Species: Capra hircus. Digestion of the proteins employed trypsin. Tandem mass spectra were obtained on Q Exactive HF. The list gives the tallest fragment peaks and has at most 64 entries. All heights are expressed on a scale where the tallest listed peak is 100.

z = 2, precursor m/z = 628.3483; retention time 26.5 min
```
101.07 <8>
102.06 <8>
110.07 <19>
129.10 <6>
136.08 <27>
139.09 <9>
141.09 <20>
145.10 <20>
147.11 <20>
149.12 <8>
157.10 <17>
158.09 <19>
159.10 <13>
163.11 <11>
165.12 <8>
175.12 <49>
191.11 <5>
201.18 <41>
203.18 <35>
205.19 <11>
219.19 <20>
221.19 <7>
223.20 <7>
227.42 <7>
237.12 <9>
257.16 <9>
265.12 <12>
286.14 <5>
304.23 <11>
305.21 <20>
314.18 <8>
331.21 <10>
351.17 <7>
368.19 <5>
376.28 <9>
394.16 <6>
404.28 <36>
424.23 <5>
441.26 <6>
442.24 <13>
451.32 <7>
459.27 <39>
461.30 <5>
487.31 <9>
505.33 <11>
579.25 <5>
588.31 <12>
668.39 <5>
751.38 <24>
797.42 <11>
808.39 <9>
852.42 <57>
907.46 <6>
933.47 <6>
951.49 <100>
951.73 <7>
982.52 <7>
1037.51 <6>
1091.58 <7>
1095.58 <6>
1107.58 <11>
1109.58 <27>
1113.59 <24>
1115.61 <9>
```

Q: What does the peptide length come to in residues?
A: The peptide is 8 residues long.

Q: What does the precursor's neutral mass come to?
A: With 1.00728 as the proton mass, (m/z − 1.00728) × 2 = 1254.682 Da.

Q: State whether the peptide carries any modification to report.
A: Yes, this peptide carries an iTRAQ 8-plex tag on the N-terminus.

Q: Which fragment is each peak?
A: 175.12 -> y(1), 331.21 -> y(3), 459.27 -> y(4), 588.31 -> y(5), 751.38 -> y(6), 852.42 -> y(7), 404.28 -> b(1), 505.33 -> b(2), 668.39 -> b(3), 797.42 -> b(4), 982.52 -> b(6), 158.09 -> y(1)-NH3, 257.16 -> y(2)-NH3, 314.18 -> y(3)-NH3, 441.26 -> y(4)-H2O, 442.24 -> y(4)-NH3, 286.14 -> y(5)-NH3++, 487.31 -> b(2)-H2O, 376.28 -> a(1), 394.16 -> int. TYE, 101.07 -> Imm-Q, 102.06 -> Imm-E, 136.08 -> Imm-Y

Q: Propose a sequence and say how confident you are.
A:
1) (+304.21)-VTYEQGVR - 99%

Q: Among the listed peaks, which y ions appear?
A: y1, y3, y4, y5, y6 and y7.

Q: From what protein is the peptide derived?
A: NOVA alternative splicing regulator 2 (NOVA2, A0A452E496), residues 535 to 542; it is shared, with other genes numbering 1.

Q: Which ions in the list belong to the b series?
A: b1, b2, b3, b4 and b6.

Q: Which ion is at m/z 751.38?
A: m/z 751.38 represents y(6), namely the last 6 residues (YEQGVR), charge 1+.